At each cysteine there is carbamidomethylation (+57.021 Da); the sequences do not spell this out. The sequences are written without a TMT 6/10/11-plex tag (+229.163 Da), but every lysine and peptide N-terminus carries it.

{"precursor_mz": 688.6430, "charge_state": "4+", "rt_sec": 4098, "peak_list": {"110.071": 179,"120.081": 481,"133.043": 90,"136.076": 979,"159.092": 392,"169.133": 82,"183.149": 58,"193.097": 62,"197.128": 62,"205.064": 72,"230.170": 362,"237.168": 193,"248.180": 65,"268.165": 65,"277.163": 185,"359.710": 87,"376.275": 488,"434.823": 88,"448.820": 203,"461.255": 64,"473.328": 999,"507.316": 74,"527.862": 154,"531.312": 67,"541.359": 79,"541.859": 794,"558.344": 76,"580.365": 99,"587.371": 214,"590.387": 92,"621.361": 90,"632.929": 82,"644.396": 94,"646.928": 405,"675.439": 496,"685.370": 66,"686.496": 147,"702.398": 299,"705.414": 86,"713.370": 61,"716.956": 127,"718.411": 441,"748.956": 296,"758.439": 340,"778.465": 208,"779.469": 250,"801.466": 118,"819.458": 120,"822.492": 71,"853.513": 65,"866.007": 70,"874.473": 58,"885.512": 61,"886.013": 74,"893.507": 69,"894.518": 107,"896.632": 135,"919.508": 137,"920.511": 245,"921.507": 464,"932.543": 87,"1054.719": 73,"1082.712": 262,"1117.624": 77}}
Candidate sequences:
- VKPIWPIGM(+15.99)FSGYVDNPK	99%
Modifications: oxidation on M9
Chemical formula: C122[13C]12H206N25[15N]3O31S
Precursor mass error: -0.3 ppm
Explained intensity: 63%
Cleavages seen: 15 of 17
Organism: Mus musculus
Fragment assignments: 120.081 imm F, 136.076 imm Y, 159.092 imm W, 205.064 internal GM(+15.99), 230.170 cleaved tag, 237.168 y(2)(2+), 268.165 internal PIG, 376.275 y(1), 448.820 b(4)(2+), 473.328 y(2), 541.859 b(5)(2+), 587.371 y(3), 590.387 b(6)(2+), 646.928 b(7)(2+), 675.439 b(8)(2+), 685.370 y(4)-NH3, 686.496 b(2), 702.398 y(4), 748.956 b(9)(2+), 801.466 y(5), 822.492 b(10)(2+), 866.007 b(11)(2+), 885.512 b(12)-H2O(2+), 886.013 b(12)-H2O(2+) 13C, 894.518 b(12)(2+), 896.632 b(4), 1054.719 a(5), 1082.712 b(5)

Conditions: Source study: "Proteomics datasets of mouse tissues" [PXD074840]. Taxon: Mus musculus. Sample details: strain: C57BL/6N; sex: male and female mixed in TMT set. Peptides were produced with trypsin as the protease. The spectra come from Orbitrap Exploris 240, and fragmentation was by HCD.